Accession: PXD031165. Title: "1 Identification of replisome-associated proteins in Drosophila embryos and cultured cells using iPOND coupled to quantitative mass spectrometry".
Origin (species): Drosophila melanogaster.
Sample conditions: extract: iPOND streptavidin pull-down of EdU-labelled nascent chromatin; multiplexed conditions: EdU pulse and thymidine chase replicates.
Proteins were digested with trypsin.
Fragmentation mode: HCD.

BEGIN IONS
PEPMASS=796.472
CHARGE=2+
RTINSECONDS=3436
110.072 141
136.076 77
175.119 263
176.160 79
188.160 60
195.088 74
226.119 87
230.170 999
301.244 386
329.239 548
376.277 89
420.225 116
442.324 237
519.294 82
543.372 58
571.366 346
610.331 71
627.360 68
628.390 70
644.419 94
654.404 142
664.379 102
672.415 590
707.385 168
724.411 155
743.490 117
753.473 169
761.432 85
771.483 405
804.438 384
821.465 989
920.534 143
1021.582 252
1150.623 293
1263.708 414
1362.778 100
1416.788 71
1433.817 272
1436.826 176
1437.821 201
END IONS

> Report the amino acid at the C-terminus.
Arginine, symbol R.

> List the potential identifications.
- (tmt)-VIETVPPPQVQR, 99%

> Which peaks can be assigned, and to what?
whole tag: 230.170
y7: 821.465
b4: 672.415
b1: 329.239
y11: 1263.708
b5: 771.483
a1: 301.244
y7-NH3: 804.438
b3: 571.366
y10: 1150.623
y1: 175.119
y9: 1021.582
b2: 442.324
b5-H2O: 753.473
y6-NH3: 707.385
y6: 724.411
y8: 920.534
b4-H2O: 654.404
a5: 743.490
int PPPQ: 420.225
a4: 644.419
int PQ: 226.119
int PPPQV: 519.294
y5-NH3: 610.331
y5: 627.360
a3: 543.372

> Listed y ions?
y1, y5, y6, y7, y8, y9, y10 and y11.

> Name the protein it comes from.
Translation factor waclaw, mitochondrial (waw, Q9VRH6), residues 270 to 281; it is shared, with other genes numbering 1.